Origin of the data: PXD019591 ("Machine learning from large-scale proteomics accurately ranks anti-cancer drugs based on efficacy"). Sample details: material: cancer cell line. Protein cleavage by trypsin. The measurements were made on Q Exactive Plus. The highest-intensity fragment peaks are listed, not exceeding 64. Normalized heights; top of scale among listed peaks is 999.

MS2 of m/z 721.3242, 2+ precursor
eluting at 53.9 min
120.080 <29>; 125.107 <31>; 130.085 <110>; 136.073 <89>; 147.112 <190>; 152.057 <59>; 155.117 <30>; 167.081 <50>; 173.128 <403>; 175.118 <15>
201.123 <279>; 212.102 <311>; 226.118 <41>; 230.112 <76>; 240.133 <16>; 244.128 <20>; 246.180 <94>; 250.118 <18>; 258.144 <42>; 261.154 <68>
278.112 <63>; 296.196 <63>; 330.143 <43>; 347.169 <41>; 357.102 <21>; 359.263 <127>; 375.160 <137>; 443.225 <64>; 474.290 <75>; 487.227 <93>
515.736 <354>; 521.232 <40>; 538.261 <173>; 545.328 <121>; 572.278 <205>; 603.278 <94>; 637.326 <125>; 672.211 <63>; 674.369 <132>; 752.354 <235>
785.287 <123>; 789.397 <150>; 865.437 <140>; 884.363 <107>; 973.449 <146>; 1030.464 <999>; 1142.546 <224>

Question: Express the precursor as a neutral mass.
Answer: The calculation (m/z − 1.00728) × 2 returns 1440.634 Da.

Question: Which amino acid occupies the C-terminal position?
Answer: Lysine, written K.

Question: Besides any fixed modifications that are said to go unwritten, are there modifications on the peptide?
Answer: Yes, specifically phosphorylation on S5.

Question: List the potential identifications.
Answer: LSLGS(ph)DDEADLVK
Match confidence: secure, 99%
Alternatives: nothing close

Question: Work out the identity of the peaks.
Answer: y1-NH3 at 130.085, y1 at 147.112, a2 at 173.128, b2 at 201.123, SLG-H2O internal at 240.133, y2 at 246.180, SLG internal at 258.144, b3-H2O at 296.196, y3 at 359.263, y4 at 474.290, y9-H3PO4(2+) at 487.227, y10-H3PO4(2+) at 515.736, y5 at 545.328, y11-H3PO4(2+) at 572.278, y6 at 674.369, y7 at 789.397, y9-H3PO4 at 973.449, y10-H3PO4 at 1030.464